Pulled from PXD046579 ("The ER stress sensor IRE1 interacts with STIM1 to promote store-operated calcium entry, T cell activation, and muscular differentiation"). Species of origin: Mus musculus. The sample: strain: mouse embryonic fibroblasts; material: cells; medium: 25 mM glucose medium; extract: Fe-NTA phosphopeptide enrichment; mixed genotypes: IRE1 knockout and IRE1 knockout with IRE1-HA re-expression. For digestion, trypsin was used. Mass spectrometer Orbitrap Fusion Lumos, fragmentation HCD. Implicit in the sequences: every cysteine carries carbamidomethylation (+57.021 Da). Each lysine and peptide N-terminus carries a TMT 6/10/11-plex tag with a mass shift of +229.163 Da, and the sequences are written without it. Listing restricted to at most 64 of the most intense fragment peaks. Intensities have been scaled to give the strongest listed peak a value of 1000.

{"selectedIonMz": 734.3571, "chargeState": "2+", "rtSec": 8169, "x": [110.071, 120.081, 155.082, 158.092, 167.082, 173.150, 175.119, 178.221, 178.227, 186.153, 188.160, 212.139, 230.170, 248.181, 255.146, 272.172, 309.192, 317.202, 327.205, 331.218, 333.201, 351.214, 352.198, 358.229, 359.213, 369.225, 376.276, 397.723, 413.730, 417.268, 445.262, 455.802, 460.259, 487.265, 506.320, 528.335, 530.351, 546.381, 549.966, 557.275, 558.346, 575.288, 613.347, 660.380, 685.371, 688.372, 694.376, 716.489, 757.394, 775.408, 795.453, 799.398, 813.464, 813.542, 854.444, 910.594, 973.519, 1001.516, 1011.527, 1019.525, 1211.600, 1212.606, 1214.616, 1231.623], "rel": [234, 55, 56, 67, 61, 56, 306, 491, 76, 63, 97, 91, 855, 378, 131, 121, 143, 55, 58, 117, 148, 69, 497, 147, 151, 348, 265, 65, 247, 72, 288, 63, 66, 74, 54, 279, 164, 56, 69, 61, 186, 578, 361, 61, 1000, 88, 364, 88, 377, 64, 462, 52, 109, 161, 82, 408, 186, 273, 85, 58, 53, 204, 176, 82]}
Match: ETDLS[Phospho]PFPPR, probability 0.99
Modified residues: phosphorylation on S5; Molecular formula: C60[13C]4H100N14[15N]O22P; Share of listed intensity explained: 51%; Bonds covered: 8 of 9; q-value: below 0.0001; Neutral mass: 1466.700 Da
Marked peaks: 175.119 -> y1; 272.172 -> y2; 369.225 -> y3; 613.347 -> y5; 359.213 -> b1; 460.259 -> b2; 575.288 -> b3; 688.372 -> b4; 158.092 -> y1-NH3; 255.146 -> y2-NH3; 351.214 -> y3-H2O; 352.198 -> y3-NH3; 795.453 -> y7-H3PO4; 1011.527 -> y9-H3PO4; 557.275 -> b3-H2O; 757.394 -> b5-H3PO4; 854.444 -> b6-H3PO4; 1001.516 -> b7-H3PO4; 331.218 -> a1; 660.380 -> a4; 685.371 -> precursor-H3PO4^2+; 120.081 -> Imm-F; 230.170 -> intact tag